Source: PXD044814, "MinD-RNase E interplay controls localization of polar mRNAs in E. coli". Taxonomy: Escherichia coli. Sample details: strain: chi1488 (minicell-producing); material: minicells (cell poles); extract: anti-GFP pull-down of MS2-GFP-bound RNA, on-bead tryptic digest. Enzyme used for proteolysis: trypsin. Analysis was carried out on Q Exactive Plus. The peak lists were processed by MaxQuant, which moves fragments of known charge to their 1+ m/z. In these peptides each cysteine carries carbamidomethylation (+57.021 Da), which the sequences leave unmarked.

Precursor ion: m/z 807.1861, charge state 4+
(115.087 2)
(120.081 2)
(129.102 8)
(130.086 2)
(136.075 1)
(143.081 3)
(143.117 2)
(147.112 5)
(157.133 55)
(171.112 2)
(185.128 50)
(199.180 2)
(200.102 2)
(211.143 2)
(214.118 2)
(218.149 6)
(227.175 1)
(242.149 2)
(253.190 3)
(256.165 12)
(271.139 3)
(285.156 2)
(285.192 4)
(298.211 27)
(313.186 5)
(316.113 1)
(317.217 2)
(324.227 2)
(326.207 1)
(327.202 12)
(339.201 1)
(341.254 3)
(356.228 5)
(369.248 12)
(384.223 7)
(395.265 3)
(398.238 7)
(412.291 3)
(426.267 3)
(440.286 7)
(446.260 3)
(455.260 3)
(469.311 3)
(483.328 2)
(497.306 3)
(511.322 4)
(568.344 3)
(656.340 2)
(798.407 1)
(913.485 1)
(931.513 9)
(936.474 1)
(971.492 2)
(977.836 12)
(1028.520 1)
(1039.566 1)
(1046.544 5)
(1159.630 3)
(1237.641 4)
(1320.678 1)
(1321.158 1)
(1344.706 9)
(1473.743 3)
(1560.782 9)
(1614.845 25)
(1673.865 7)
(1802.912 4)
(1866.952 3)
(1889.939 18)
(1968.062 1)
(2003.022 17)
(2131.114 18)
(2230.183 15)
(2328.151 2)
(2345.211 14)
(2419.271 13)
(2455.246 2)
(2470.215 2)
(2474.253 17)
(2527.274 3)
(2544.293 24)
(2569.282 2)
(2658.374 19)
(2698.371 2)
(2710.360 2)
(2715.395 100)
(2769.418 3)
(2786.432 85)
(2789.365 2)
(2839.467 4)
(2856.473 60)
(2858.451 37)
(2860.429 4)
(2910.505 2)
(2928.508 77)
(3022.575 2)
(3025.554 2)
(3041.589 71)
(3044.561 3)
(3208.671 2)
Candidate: AILAAAGIAEDVKISELSEGQIDTLRDEVAK (99%)
Modifications: none
Chemical formula: C139H237N37O50
Cleavages seen: 24 of 30
Organism: Escherichia coli
Residues whose order the peaks leave open: A1-I2, I8-A9, G20-Q21, T24-D27
Assigned peaks: 115.087 is internal AA-CO; 129.102 is y1-H2O; 130.086 is y1-NH3; 143.081 is internal AA; 143.117 is internal GI-CO; 147.112 is y1; 157.133 is a2; 171.112 is internal GI; 185.128 is b2; 199.180 is internal IL-CO; 200.102 is internal AAG; 214.118 is internal AAA; 218.149 is y2; 227.175 is internal IL; 242.149 is internal QI; 256.165 is internal LAA; 271.139 is internal AAAG; 298.211 is b3; 313.186 is internal AAGI; 316.113 is internal AED; 317.217 is y3; 327.202 is internal LAAA; 341.254 is a4; 369.248 is b4; 412.291 is a5; 440.286 is b5; 446.260 is y4; 483.328 is a6; 511.322 is b6; 568.344 is b7; 931.513 is y8; 936.474 is y17-H2O++; 1046.544 is y9; 1159.630 is y10; 1237.641 is y22++; 1320.678 is y24-H2O++; 1344.706 is y12; 1473.743 is y13; 1560.782 is y14; 1673.865 is y15; 1802.912 is y16; 1889.939 is y17; 2003.022 is y18; 2131.114 is y19; 2230.183 is y20; 2345.211 is y21; 2474.253 is y22; 2527.274 is y23-H2O; 2658.374 is y24; 2698.371 is y25-NH3; 2715.395 is y25; 2769.418 is y26-NH3; 2786.432 is y26; 2839.467 is y27-H2O; 2910.505 is y28-H2O; 2928.508 is y28; 3041.589 is y29